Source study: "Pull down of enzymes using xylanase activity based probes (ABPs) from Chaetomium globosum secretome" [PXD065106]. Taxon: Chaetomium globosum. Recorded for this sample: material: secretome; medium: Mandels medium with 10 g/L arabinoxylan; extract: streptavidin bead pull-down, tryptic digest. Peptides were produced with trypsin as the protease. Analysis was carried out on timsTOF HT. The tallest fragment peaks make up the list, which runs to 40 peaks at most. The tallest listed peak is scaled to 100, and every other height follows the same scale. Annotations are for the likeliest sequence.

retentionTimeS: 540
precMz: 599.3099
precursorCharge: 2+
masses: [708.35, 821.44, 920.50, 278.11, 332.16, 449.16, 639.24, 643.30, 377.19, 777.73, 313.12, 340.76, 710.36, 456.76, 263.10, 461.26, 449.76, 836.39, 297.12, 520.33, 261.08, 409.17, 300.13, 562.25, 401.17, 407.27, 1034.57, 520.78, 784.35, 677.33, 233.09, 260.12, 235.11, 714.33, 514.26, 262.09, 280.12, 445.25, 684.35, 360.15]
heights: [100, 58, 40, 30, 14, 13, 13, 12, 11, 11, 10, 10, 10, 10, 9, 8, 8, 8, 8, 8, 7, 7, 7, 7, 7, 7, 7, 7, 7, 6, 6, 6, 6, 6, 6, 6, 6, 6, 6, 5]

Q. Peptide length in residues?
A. It has 10 residues.

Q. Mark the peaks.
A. y3 +FLK (407.27); y6 +GED (708.35); y7 +L (821.44); y8 +V (920.50); y9 +N (1034.57); b2 +YN (278.11); b3 +V (377.19); b3-NH3 (360.15); internal DF (263.10)

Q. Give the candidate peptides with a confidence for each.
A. YNVLGEDFLK - very high

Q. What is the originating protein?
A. Beta-xylanase (CHGG_03680, Q2H7X4), residues 128 to 137.

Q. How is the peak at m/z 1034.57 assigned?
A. It is y9 at m/z 1034.57: the last 9 residues (NVLGEDFLK), charge 1+.

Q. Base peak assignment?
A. m/z 708.35 is assigned as y6, that is, the last 6 residues (GEDFLK), charge 1+.